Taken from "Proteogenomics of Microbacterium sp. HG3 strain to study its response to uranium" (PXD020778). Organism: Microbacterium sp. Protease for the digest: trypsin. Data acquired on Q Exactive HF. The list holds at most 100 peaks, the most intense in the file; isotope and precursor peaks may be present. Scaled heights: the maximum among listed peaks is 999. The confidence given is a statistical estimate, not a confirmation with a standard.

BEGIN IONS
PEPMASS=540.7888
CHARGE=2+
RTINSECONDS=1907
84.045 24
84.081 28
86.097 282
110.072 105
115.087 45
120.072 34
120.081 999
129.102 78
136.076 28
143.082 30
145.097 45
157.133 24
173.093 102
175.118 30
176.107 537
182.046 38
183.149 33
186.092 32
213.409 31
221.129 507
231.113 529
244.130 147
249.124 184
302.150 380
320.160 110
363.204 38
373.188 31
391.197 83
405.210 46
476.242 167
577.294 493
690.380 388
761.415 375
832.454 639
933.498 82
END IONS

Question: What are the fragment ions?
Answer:
405.210,y3
476.242,y4
577.294,y5
690.380,y6
761.415,y7
832.454,y8
249.124,b2
320.160,b3
391.197,b4
231.113,b2-H2O
302.150,b3-H2O
373.188,b4-H2O
221.129,a2
363.204,a4
115.087,internal AA-CO
143.082,internal AA
145.097,internal TA-CO
173.093,internal TA
244.130,internal TAA
84.045,E-H2O immonium
86.097,L/I immonium
120.081,F immonium

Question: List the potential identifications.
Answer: FTAALTATRE [0.99]

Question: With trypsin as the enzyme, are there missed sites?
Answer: 1 missed, following R9.

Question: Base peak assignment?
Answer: The peak at m/z 120.081 is assigned to F immonium, which represents the immonium ion of phenylalanine.